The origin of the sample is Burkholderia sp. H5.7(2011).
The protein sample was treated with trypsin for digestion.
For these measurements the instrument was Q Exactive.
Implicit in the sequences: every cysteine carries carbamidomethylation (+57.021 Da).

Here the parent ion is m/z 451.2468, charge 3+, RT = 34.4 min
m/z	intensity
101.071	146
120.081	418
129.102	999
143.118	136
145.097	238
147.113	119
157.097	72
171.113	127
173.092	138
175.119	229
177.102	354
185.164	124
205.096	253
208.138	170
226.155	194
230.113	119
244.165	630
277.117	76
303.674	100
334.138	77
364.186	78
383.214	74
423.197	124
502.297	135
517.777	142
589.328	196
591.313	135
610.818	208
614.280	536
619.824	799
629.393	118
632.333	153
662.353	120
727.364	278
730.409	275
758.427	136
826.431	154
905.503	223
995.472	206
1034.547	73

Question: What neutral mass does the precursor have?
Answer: 1350.719 Da, from (m/z − 1.00728) × 3.

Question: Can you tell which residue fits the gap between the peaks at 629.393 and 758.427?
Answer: The residue mass of glutamate (E) is 129.043, which matches the gap of 129.034.

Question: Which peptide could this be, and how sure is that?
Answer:
1. IGFEFEKKEPK	99%

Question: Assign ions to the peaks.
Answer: y1-H2O (129.10), y10++ (619.82), y2 (244.17), immonium F (120.08), y7 (905.50), y10-H2O++ (610.82), y2-H2O (226.16), y8++ (517.78), a2 (143.12), y6 (758.43), y9++ (591.31), b2 (171.11), y1 (147.11), y5 (629.39), internal GFE (334.14), y8 (1034.55)

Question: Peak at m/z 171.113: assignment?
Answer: Assignment for m/z 171.113: b2, i.e. the first 2 residues (IG), charge 1+.

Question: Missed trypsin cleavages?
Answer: missed=2; after K7 and K8.